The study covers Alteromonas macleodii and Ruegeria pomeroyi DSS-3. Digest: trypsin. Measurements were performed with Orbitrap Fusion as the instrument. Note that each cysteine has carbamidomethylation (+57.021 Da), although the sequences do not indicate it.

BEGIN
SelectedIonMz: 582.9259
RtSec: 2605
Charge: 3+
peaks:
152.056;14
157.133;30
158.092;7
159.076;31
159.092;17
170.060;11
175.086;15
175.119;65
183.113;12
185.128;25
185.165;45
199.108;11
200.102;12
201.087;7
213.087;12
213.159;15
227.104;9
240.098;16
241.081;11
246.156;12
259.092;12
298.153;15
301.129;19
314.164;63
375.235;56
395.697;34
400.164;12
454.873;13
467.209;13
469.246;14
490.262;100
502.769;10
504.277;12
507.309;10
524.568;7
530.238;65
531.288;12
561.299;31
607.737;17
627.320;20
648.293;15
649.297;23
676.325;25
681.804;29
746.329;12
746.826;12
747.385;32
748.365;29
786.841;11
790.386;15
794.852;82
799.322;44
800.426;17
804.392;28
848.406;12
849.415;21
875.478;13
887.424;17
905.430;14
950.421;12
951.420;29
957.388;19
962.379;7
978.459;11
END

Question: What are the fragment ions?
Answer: y1-NH3 (158.092) | b2 (159.076) | y1 (175.119) | y5++ (314.164) | y3 (375.235) | y6++ (395.697) | y4 (490.262) | y13+++ (530.238) | y5 (627.320) | y11++ (681.804) | y12++ (746.329) | y12++ isotope (746.826) | y6 (790.386) | y13++ (794.852) | b9 (957.388)

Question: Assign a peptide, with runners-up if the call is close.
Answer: GTPEARDDDYHDLSR (high)